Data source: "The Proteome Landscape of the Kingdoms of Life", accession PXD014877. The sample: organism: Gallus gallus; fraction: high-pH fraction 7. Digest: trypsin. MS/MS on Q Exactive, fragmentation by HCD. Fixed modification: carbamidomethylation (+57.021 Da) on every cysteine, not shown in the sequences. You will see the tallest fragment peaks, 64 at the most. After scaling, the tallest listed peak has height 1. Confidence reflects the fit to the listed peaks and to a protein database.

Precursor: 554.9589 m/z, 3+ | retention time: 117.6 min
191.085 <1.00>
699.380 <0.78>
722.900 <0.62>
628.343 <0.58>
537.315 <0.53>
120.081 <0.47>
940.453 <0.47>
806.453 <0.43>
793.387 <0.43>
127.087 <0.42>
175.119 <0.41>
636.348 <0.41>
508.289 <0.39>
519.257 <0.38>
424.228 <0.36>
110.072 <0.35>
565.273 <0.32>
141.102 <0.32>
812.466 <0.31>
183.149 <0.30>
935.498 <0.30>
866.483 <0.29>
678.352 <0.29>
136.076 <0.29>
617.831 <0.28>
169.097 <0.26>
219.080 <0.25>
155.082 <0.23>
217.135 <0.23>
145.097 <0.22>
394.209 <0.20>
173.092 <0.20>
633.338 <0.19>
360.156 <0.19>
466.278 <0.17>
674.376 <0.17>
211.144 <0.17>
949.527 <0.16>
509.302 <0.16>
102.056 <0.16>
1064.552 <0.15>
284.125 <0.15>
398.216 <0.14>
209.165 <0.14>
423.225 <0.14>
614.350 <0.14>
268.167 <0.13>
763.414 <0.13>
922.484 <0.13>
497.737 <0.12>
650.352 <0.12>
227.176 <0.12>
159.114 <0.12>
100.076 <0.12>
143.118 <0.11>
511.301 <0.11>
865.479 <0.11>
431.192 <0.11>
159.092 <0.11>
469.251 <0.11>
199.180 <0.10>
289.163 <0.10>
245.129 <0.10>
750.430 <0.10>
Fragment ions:
mz,ion
175.119,y1 +R
628.343,y5
699.380,y6 +A
812.466,y7 +I
949.527,y8 +H
1064.552,y9 +D
617.831,y11^2 +GI
674.376,y12^2 +L
722.900,y13^2 +P
219.080,b2 +M(+15.99)A
155.082,b2-64
650.352,b7-64
191.085,a2
268.167,int. PLG
633.338,int. PLGIDH
102.056,immonium E
110.072,immonium H
Top candidate: M(+15.99)APLGIDHIAPNIER, probability 0.99
Calculated monoisotopic mass: 1661.8559 Da
Error: -0.6 ppm
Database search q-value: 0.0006
Organism: Gallus gallus
Neutral mass: 1661.855 Da